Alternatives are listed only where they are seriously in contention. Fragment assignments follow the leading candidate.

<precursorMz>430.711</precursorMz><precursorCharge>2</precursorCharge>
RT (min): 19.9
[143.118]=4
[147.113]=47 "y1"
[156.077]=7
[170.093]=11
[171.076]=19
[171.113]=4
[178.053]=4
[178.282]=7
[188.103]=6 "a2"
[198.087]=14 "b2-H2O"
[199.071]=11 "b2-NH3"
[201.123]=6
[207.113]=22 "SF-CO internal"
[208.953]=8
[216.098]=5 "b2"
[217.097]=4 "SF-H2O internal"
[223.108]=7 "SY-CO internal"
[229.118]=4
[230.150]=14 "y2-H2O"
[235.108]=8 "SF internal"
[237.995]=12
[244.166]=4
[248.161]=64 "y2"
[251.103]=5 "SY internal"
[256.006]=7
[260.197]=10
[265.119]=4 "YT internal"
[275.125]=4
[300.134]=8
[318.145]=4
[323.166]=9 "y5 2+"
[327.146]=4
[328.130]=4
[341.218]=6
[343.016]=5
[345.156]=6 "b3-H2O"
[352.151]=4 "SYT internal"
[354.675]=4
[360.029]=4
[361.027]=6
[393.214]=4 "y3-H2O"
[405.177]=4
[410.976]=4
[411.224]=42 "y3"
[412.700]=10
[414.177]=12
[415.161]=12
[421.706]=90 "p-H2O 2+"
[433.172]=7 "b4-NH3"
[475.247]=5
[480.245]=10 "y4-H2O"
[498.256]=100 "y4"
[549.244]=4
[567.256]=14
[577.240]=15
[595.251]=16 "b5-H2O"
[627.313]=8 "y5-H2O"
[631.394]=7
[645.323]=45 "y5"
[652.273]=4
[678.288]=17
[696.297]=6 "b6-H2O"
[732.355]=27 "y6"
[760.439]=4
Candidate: QSFSYTK
Est. probability: 99%
Modified residues: none
Elemental formula: C39H57N9O13
Calculated monoisotopic mass: 859.4076 Da
Protein match: Zinc finger protein ZFPM2 (ZFPM2, Q8WW38)
Precursor neutral mass: 859.407 Da

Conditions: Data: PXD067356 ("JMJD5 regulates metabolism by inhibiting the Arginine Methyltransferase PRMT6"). Species listed for the study: Homo sapiens and Mus musculus. PAC digest on HILIC beads (KingFisher) with trypsin; nanoLC on 25 cm Aurora C18 column, 70 min gradient; Orbitrap Fusion Lumos, DIA mode (45 windows). Sample details: genotype: JMJD5 catalytically dead mutant. The protein sample was treated with trypsin for digestion. Data were collected with HCD fragmentation on Orbitrap Fusion Lumos.